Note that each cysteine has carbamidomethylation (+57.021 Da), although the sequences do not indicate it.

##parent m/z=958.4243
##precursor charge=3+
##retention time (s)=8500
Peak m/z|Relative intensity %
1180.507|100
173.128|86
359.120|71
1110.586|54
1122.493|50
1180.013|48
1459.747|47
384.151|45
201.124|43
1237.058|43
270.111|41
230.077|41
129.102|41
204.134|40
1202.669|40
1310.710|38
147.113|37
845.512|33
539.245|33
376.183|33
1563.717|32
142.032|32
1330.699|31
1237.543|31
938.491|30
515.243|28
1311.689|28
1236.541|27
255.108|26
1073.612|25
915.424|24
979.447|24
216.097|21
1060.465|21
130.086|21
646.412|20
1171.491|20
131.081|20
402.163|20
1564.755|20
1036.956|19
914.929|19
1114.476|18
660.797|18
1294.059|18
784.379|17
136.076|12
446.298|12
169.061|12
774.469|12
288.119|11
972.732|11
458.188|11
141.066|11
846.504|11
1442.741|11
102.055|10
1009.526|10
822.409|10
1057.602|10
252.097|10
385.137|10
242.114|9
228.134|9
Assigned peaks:
mz,ion
147.113,y_1
204.134,y_2
376.183,y_4
539.245,y_5
914.929,y_15++
979.447,y_16++
1036.956,y_17++
1122.493,y_19++
1180.013,y_20++
1236.541,y_21++
288.119,b_3
402.163,b_4
515.243,b_5
129.102,y_1-H2O
130.086,y_1-NH3
1171.491,y_20-NH3++
169.061,b_2-H2O
270.111,b_3-H2O
384.151,b_4-H2O
385.137,b_4-NH3
102.055,a_1
230.077,int GDG
359.120,int NDE
136.076,immonium Y
915.424,y_15++ M+1
1180.507,y_20++ M+1
Potential peptides:
  [+42.0106]-SGTNLDGNDEFDEQLRMQELYGDGK 0.90
Molecular formula: C119H181N33O48S
Taxon: Homo sapiens
Measured neutral mass: 2872.251 Da
Order not fixed by the main ion series: S1-T3, G7-N8, F11-L20, G22-D23

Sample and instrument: Sample species: Homo sapiens. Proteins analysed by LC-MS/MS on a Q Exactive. Experimental condition: method: Q Exactive, LC-MS/MS. Protease for the digest: trypsin. Precursor fragmentation: HCD.